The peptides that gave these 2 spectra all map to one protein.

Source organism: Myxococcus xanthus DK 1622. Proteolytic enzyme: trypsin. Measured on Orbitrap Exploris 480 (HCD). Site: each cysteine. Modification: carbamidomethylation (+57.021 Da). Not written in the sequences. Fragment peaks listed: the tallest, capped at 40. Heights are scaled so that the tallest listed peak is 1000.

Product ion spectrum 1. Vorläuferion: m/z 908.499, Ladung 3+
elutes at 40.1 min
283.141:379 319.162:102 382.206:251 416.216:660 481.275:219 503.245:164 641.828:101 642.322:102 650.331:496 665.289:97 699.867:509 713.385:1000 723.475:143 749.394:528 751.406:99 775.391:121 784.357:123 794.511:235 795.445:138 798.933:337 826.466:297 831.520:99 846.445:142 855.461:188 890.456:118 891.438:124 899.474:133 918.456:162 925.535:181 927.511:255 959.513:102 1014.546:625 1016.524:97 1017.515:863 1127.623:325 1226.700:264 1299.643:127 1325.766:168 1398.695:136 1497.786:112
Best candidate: QRLPEYMVPNAVVVLSTLPLSPN[+0.9840]GK [95%]
Annotation: 713.385 y7 | 1017.515 b8 | 416.216 y4 | 1014.546 y10 | 749.394 b13^2 | 699.867 b12^2 | 650.331 b11^2 | 283.141 internal PNA | 798.933 b14^2 | 1127.623 y11 | 826.466 y8 | 1226.700 y12 | 927.511 y9 | 382.206 internal VPNA | 481.275 internal PNAVV | 855.461 b15^2 | 1325.766 y13 | 503.245 y5 | 918.456 b7 | 1398.695 b12 | 1299.643 b11 | 890.456 a7 | 1497.786 b13 | 319.162 y3 | 641.828 b11-NH3^2

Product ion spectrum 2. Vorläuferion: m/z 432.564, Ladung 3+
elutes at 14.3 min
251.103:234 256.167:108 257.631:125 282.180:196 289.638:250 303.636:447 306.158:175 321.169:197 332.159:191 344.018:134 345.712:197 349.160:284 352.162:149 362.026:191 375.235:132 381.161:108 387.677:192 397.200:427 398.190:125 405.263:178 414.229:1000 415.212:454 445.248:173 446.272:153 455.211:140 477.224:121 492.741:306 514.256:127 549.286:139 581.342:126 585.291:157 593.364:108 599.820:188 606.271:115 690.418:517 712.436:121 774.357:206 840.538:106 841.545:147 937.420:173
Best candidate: PGGHQEPAYLVK [99%]
Annotation: 690.418 y6 | 303.636 b6^2 | 349.160 b4 | 774.357 b8 | 321.169 a4 | 345.712 y6^2 | 387.677 b8^2 | 332.159 internal PAY | 599.820 y11^2 | 937.420 b9 | 445.248 internal PAYL | 352.162 b7^2 | 477.224 b5 | 606.271 b6 | 593.364 y5

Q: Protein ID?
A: Non-ribosomal peptide synthetase/polyketide synthase (MXAN_3779, Q1D5W2).